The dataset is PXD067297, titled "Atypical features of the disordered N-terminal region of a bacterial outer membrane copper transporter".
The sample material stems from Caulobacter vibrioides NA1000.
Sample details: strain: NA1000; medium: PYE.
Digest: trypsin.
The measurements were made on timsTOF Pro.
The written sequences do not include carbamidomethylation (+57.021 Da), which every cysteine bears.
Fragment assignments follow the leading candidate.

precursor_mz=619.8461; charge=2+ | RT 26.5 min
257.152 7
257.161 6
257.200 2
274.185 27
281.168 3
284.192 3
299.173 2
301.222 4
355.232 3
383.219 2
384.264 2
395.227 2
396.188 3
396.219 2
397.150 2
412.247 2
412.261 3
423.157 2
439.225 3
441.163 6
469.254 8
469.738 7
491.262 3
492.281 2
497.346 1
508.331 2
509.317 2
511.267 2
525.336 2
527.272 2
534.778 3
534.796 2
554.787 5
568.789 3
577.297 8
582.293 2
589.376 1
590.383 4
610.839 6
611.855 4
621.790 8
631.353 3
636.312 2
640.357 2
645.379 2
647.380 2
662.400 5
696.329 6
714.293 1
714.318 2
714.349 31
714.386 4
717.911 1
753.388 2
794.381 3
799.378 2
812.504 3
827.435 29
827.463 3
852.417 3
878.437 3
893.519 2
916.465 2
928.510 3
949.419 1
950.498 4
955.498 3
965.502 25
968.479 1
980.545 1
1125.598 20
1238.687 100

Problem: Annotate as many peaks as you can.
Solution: p = 1238.69 | y6 = 714.35 | y7 = 827.44 | y2 = 274.19 | b9 = 965.50 | y10 = 1125.60 | y8-H2O^2+ = 469.25 | y5 = 577.30 | y8-NH3^2+ = 469.74 | p-H2O^2+ = 610.84 | y2-NH3 = 257.16 | y6-H2O = 696.33 | y10-NH3^2+ = 554.79 | b6 = 662.40 | b3 = 284.19 | internal LQL = 355.23 | b4 = 412.26 | y8 = 955.50 | y9^2+ = 534.80 | b4-NH3 = 395.23 | b6-NH3 = 645.38 | b5 = 525.34 | internal GLQ = 299.17 | a5 = 497.35

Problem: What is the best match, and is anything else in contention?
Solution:
1. LGLQLHSTDVR (very strong, 99%)